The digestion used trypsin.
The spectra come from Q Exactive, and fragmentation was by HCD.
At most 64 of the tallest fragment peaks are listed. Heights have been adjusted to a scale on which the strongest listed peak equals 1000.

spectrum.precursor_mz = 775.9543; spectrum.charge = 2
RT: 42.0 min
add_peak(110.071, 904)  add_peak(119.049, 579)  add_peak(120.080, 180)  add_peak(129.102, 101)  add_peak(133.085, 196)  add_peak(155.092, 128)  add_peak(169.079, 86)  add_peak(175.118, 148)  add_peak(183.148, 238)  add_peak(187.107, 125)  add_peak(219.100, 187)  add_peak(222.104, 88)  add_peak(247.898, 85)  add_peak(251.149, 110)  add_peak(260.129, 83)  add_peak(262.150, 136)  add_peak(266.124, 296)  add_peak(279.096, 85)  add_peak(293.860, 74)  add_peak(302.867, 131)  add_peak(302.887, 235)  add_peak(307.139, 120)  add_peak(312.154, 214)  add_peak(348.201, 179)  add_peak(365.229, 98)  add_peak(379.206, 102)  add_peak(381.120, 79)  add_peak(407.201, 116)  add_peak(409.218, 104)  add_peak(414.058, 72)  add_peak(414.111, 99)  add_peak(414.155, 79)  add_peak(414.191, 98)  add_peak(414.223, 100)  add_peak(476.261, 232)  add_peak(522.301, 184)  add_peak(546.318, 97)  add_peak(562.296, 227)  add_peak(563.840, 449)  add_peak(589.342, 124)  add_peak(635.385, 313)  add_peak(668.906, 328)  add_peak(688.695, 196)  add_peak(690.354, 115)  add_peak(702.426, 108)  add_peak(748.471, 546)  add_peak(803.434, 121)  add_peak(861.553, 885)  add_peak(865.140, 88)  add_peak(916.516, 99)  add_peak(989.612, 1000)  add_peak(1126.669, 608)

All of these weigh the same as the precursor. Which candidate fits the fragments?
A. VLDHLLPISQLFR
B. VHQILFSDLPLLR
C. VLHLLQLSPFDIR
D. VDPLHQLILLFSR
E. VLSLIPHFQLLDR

VDPLHQLILLFSR (D).

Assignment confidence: very high, 99%
Interpreted peaks: 110.071 is immonium H; 120.080 is immonium F; 175.118 is y1; 187.107 is a2; 251.149 is int. LH; 262.150 is y2; 266.124 is int. HQ; 312.154 is b3; 348.201 is int. PLH; 379.206 is int. LHQ; 409.218 is y3; 476.261 is int. PLHQ; 522.301 is y4; 562.296 is b5; 563.840 is y9(2+); 589.342 is int. PLHQL; 635.385 is y5; 668.906 is y11(2+); 690.354 is b6; 702.426 is int. PLHQLI; 748.471 is y6; 803.434 is b7; 861.553 is y7; 916.516 is b8; 989.612 is y8; 1126.669 is y9